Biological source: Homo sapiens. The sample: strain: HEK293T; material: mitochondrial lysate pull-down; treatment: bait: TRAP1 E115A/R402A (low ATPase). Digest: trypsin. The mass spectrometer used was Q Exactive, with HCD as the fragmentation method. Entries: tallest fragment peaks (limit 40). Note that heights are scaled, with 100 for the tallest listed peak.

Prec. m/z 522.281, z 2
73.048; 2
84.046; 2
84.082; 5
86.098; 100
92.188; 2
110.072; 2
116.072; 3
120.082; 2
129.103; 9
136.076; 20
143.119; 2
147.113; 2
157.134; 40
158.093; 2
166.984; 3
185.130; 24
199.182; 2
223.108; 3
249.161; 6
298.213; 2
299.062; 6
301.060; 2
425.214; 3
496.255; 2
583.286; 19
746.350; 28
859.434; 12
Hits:
  ALIDM[+15.9949]HLSK | highly likely, 90%
Molecular formula: C45H78N12O14S
Share of listed intensity explained: 74%
Cleavages seen: 3 of 8
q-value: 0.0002
Protein: Ankyrin repeat and sterile alpha motif domain-containing protein 1B (ANKS1B, Q7Z6G8)
Residues: 725-733
Marked peaks:
mz,ion
86.098,L/I immonium
157.134,a2+
746.350,y6+
185.130,b2+
859.434,y7+
129.103,y1-H2O+
84.082,K-NH3 immonium
147.113,y1+
110.072,H immonium
298.213,b3+